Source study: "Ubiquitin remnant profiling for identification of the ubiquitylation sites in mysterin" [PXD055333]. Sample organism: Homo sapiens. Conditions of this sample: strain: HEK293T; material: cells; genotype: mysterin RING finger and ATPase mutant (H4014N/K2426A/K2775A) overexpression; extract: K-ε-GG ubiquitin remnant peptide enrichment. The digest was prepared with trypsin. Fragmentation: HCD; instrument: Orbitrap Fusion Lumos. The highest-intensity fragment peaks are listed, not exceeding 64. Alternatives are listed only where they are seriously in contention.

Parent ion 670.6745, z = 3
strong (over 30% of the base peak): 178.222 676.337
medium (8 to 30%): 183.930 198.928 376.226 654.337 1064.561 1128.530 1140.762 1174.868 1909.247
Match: GM[+15.9949]TVEGLK[+114.0429]QFIAAQGSSR
Probability correct: 60%
Competing matches: other, probability 40%
Precursor neutral mass: 2009.002 Da
Fragment assignments: 676.337 -> y7; 1064.561 -> y10